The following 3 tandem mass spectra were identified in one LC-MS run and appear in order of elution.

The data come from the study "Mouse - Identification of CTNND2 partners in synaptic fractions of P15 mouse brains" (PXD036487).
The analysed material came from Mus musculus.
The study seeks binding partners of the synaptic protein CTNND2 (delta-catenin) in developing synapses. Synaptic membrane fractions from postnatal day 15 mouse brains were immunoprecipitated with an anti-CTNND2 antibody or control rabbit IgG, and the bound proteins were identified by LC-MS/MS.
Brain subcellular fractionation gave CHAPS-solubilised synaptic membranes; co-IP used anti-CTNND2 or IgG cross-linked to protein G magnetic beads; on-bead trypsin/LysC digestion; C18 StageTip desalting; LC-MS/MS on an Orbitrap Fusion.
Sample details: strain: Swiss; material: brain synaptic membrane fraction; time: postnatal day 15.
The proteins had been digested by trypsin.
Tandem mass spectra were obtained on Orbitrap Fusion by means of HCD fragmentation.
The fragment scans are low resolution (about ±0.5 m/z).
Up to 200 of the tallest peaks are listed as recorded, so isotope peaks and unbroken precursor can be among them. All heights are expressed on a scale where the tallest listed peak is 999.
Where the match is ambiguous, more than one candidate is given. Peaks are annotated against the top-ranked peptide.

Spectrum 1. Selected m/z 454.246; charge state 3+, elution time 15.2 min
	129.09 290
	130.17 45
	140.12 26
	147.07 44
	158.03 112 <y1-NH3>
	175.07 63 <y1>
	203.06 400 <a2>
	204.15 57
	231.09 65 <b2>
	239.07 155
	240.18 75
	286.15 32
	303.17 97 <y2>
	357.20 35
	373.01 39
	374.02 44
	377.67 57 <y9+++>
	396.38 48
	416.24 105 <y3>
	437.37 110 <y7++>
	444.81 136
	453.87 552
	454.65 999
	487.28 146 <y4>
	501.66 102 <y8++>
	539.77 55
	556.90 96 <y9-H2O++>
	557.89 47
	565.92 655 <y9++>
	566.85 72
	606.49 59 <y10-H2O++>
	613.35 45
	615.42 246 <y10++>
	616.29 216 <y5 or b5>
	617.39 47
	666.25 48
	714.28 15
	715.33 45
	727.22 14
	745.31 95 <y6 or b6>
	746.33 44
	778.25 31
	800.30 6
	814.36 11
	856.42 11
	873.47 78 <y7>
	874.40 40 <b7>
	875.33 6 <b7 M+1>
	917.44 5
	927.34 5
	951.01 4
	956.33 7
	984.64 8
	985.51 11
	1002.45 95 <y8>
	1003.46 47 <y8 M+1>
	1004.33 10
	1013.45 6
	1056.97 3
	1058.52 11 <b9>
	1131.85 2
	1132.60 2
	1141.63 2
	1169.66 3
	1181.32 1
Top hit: MVKEKEEAIQR [very high]

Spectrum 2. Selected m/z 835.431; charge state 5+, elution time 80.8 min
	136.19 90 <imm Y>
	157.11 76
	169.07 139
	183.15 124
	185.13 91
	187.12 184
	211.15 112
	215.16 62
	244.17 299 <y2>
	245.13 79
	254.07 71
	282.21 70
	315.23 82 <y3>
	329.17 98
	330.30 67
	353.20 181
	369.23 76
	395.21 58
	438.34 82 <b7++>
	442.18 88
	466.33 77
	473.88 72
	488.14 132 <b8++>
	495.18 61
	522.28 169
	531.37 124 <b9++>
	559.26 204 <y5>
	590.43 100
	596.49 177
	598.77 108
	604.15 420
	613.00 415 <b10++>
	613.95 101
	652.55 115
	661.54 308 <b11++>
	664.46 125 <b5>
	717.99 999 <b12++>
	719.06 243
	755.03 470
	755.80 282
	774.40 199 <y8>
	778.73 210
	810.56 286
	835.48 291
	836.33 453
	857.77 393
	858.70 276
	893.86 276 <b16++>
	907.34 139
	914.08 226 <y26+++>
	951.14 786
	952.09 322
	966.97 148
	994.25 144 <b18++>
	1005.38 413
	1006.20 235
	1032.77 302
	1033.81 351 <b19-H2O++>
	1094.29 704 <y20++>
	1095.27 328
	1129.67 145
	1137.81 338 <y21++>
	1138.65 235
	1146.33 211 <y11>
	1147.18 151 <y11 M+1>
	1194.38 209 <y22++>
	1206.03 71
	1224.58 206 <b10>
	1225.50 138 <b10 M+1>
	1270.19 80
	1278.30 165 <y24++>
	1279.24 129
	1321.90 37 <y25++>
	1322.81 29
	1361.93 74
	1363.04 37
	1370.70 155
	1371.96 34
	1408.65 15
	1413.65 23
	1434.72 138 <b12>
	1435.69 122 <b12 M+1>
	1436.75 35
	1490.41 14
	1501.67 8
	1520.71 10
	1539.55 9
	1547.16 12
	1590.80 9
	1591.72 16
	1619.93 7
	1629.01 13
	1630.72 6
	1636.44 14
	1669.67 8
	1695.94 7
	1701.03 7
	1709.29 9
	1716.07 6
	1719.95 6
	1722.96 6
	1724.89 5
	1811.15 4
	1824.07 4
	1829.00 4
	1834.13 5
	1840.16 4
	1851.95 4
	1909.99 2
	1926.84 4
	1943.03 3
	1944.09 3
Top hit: WRPHSPNVSYPLPSPALSPTERLPFSLEENGGTPFAPK [very high]

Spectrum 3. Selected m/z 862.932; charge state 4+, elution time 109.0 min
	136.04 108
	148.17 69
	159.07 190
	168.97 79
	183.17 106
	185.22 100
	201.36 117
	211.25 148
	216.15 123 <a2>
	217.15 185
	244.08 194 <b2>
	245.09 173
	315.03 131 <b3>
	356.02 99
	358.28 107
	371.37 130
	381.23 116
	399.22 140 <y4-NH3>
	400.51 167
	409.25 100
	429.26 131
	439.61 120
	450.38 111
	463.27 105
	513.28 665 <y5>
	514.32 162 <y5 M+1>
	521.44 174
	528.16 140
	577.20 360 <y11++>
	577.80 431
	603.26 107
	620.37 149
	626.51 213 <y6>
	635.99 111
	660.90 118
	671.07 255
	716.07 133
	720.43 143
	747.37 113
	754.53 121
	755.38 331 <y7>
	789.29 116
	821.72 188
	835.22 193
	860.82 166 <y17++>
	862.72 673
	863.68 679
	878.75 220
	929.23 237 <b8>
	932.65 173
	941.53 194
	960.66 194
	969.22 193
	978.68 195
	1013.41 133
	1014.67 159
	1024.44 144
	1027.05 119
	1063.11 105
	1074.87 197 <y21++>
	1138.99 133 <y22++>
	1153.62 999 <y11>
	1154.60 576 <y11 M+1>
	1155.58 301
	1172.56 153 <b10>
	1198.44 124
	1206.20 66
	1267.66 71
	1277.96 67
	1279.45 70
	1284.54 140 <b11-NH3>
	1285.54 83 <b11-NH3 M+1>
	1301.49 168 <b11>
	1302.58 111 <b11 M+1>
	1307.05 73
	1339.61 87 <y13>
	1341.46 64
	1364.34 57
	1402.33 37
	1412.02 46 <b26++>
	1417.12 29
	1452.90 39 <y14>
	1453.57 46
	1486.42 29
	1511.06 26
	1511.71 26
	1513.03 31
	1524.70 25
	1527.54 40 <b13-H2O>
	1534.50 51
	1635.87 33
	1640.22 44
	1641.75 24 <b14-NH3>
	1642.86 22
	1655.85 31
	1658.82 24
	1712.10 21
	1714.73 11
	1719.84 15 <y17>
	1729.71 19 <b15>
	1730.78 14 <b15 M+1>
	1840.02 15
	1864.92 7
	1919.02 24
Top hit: NEAENLEENEEPFIAPLGLSVPSDVELPPTAK [high]